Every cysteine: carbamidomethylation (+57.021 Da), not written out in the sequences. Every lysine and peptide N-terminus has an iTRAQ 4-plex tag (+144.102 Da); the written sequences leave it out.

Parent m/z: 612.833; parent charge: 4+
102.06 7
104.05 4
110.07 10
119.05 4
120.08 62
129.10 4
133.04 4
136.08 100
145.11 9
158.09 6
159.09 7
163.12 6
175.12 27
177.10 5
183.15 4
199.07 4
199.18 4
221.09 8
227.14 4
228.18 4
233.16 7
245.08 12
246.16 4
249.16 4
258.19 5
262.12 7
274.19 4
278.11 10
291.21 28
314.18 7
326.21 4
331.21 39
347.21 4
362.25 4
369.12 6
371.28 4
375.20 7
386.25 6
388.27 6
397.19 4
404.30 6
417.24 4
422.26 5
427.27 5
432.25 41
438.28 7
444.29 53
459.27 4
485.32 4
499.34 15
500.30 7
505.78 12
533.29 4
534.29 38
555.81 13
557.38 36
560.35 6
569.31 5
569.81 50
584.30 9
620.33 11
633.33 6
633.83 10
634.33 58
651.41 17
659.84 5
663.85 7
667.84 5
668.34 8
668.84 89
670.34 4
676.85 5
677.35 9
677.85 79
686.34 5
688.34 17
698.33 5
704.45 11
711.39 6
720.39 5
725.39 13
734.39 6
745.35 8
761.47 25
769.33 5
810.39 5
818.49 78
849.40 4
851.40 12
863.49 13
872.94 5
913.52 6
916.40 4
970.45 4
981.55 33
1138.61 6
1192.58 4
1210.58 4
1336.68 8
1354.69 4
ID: SFKPDFGAESIYGGFLLGVR (very strong)
Mods: only the fixed ones
Molecular formula: C110[13C]6H174N26[15N]2O30
Matched intensity: 71%
Bonds covered: 16 of 19
Source protein: Coatomer subunit beta' (Copb2, O55029)
Residues: 423-442
Protein's organism: Mus musculus
Precursor neutral mass: 2447.303 Da
Ions assigned: 175.12 -> y(1), 274.19 -> y(2), 331.21 -> y(3), 444.29 -> y(4), 557.38 -> y(5), 704.45 -> y(6), 761.47 -> y(7), 818.49 -> y(8), 981.55 -> y(9), 651.41 -> b(3), 326.21 -> b(3)++, 863.49 -> b(5), 432.25 -> b(5)++, 505.78 -> b(6)++, 534.29 -> b(7)++, 1138.61 -> b(8), 569.81 -> b(8)++, 634.33 -> b(9)++, 1354.69 -> b(10), 677.85 -> b(10)++, 734.39 -> b(11)++, 872.94 -> b(14)++, 158.09 -> y(1)-NH3, 314.18 -> y(3)-NH3, 427.27 -> y(4)-NH3, 1336.68 -> b(10)-H2O, 668.84 -> b(10)-H2O++, 725.39 -> b(11)-H2O++, 221.09 -> int(YG), 262.12 -> int(GGF), 278.11 -> int(YGG), 375.20 -> int(GGFL), 102.06 -> E immonium, 120.08 -> F immonium, 136.08 -> Y immonium, 145.11 -> intact tag

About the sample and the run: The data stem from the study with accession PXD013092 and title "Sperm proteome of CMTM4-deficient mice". Species: Mus musculus. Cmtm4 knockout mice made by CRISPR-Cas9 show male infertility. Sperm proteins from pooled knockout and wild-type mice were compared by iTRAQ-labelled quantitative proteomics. Recorded for this sample: material: sperm; itraq mix: Cmtm4 knockout and wild type. For digestion, trypsin was used. Acquired on Q Exactive.